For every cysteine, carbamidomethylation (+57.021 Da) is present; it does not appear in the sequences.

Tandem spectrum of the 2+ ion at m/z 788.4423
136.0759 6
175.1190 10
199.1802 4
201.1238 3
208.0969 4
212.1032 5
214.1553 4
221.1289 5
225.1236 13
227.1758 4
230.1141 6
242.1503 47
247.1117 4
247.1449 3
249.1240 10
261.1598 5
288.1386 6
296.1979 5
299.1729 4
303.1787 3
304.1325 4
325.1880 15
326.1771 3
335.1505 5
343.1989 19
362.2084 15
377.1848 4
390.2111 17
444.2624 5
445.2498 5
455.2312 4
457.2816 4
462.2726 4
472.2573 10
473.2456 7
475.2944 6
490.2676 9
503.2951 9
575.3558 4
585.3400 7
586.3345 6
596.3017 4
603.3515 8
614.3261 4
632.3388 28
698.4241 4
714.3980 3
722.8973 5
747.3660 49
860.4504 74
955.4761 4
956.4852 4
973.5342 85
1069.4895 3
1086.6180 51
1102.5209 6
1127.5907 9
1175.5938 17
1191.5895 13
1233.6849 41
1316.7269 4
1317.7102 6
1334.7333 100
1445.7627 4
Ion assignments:
175.1190: y1
303.1787: y2
390.2111: y3
503.2951: y4
632.3388: y5
747.3660: y6
860.4504: y7
973.5342: y8
1086.6180: y9
1233.6849: y10
1334.7333: y11
242.1503: b2
343.1989: b3
490.2676: b4
603.3515: b5
614.3261: y5-H2O
1316.7269: y11-H2O
1317.7102: y11-NH3
1445.7627: y12-NH3
722.8973: y12-H2O^2
225.1236: b2-NH3
325.1880: b3-H2O
472.2573: b4-H2O
473.2456: b4-NH3
585.3400: b5-H2O
698.4241: b6-H2O
214.1553: a2
462.2726: a4
575.3558: a5
199.1802: int. LL-CO
201.1238: int. IS
212.1032: int. QT-H2O
221.1289: int. TF-CO
227.1758: int. LL
230.1141: int. QT
249.1240: int. TF
261.1598: int. FL
362.2084: int. TFL
377.1848: int. QTF
475.2944: int. TFLL
Best hit: IQTFLLLDEISQR
Probability correct: 99%
Calculated monoisotopic mass: 1574.8668 Da
Precursor error: +2.1 ppm
Matched intensity: 85%
Bonds covered: 11 of 12
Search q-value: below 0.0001
From protein: ATP-binding cassette sub-family C member 4 (ABCC4, O15439)
Species: Homo sapiens
Measured neutral mass: 1574.870 Da

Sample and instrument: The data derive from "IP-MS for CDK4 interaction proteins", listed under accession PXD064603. The origin of the sample is Homo sapiens. Sample conditions: strain: HEK-293T; material: cells; genotype: Flag-CDK4 overexpression; treatment: anti-Flag immunoprecipitation; time: 48 h after transfection; extract: Flag M2-agarose pull-down, SDS-PAGE. Protease: trypsin. Acquired on Orbitrap Fusion Lumos with HCD.